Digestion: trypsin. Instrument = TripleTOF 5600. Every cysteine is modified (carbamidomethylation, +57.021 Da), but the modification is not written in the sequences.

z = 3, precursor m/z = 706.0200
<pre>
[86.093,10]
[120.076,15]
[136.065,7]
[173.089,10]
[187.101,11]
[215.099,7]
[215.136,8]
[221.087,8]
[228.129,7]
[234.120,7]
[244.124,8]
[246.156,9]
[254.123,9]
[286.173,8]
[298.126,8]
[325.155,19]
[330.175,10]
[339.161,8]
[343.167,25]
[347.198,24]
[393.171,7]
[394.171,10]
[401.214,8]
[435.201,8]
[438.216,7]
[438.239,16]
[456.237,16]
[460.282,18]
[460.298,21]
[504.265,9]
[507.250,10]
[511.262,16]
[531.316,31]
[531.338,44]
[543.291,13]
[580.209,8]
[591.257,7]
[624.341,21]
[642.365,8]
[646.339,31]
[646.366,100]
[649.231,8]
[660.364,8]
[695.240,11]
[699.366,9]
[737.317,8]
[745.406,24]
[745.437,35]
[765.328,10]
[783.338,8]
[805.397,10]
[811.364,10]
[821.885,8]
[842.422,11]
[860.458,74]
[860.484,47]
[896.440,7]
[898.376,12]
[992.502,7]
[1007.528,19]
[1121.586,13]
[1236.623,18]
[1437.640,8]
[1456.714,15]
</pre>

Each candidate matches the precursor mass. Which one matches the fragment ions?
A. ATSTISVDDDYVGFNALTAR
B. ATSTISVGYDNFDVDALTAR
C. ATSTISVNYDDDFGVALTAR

Answer: B, ATSTISVGYDNFDVDALTAR. Totals of matched b and y ions: 7 for A, 12 for B and 7 for C.

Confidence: 99%
Matched peaks: imm L/I = 86.093, b2 = 173.089, y2 = 246.156, ALT internal = 286.173, y3-NH3 = 330.175, b4-H2O = 343.167, y3 = 347.198, b5-H2O = 456.237, y4 = 460.282, y9++ = 504.265, y5 = 531.316, y6 = 646.339, b7 = 660.364, b8-H2O = 699.366, y7 = 745.406, y15++ = 821.885, y8-H2O = 842.422, y8 = 860.458, y9 = 1007.528